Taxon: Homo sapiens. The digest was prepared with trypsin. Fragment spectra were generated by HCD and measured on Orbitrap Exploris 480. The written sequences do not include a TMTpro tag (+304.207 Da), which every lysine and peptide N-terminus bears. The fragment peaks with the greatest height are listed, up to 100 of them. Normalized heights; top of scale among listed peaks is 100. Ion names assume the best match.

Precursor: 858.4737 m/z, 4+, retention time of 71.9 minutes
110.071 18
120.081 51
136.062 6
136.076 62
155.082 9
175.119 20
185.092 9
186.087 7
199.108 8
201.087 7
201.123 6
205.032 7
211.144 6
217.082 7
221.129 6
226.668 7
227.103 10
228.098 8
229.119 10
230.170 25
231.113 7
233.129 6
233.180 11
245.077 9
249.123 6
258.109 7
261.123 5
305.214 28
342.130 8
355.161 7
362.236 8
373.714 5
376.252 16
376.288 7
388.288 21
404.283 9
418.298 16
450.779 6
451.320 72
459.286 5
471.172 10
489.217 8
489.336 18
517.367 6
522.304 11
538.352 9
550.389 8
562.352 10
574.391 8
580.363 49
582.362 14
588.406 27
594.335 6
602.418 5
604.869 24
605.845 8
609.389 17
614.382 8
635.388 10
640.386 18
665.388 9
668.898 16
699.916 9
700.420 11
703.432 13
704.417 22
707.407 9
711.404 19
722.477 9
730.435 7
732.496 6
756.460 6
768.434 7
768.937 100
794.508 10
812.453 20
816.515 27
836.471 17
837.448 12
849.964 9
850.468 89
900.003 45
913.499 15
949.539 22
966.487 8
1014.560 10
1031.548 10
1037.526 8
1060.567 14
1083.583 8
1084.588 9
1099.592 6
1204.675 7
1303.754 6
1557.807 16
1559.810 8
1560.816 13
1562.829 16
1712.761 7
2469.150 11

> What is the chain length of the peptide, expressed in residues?
Residue count: 23.

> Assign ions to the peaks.
ion	m/z
y1 +K	451.32
y2 +E	580.36
y3 +M	711.40
y4 +T	812.45
y5 +T	913.50
y6 +F	1060.57
b1 +I	418.30
b5++	604.87
b6++ +A	640.39
b7++ +G	668.90
b8++ +A	704.42
b9++ +E	768.94
b10++ +Y	850.47
b11++ +V	900.00
b12++ +V	949.54
y2-H2O	562.35
b4-H2O++	538.35
b15-NH3++	1099.59
int(AE)	201.09
int(VE-CO)	201.12
int(ES)	217.08
int(FT-CO)	221.13
int(VE)	229.12
int(FT-H2O)	231.11
int(FT)	249.12
int(GAE)	258.11
F immonium	120.08
Y immonium	136.08
whole tag	305.21

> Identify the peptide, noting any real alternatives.
IKWGDAGAEYVVESTGVFTTMEK (90%)

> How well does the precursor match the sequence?
Calculated m/z 858.4651 implies an error of +10.1 ppm.